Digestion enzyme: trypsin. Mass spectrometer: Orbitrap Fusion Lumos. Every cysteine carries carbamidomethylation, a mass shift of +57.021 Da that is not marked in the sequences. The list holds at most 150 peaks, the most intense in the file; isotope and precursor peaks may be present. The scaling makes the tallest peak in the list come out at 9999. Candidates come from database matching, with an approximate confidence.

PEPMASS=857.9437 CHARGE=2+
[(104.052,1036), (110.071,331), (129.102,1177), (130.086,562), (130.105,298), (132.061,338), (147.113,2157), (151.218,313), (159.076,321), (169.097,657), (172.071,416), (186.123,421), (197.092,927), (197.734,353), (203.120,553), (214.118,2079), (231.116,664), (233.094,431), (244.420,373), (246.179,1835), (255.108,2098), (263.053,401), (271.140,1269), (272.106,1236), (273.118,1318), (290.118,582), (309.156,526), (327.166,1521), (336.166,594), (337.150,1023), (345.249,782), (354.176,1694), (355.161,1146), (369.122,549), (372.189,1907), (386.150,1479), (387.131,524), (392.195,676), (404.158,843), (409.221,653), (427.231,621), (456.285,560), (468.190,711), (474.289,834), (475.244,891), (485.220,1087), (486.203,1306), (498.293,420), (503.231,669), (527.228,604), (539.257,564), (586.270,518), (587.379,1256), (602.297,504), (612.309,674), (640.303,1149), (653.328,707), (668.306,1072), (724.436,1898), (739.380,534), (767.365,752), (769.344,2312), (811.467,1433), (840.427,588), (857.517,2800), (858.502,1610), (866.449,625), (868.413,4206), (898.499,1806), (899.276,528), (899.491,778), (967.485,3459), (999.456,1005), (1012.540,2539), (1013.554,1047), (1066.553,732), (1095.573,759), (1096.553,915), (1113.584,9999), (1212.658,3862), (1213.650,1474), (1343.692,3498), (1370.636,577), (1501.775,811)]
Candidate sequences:
#1 VNGTMVTNSSHLEVVK (almost certain, 99%)
Precursor error: +0.5 ppm; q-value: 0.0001; Stretches of unproven order: V1-N2
Fragment matches: 147.113 y1; 246.179 y2; 345.249 y3; 474.289 y4; 587.379 y5; 724.436 y6; 811.467 y7; 898.499 y8; 1012.540 y9; 1113.584 y10; 1212.658 y11; 1343.692 y12; 1501.775 y14; 214.118 b2; 271.140 b3; 372.189 b4; 503.231 b5; 602.297 b6; 1370.636 b13; 129.102 y1-H2O; 130.086 y1-NH3; 456.285 y4-H2O; 1095.573 y10-H2O; 1096.553 y10-NH3; 197.092 b2-NH3; 354.176 b4-H2O; 355.161 b4-NH3; 485.220 b5-H2O; 486.203 b5-NH3; 186.123 a2; 159.076 int. GT; 172.071 int. NG; 203.120 int. MV-CO; 231.116 int. MV; 233.094 int. TM; 255.108 int. NGT-H2O; 272.106 int. GTM-H2O; 273.118 int. NGT; 290.118 int. GTM; 404.158 int. NGTM; 104.052 imm. M; 110.071 imm. H; 130.105 y1-H2O 13C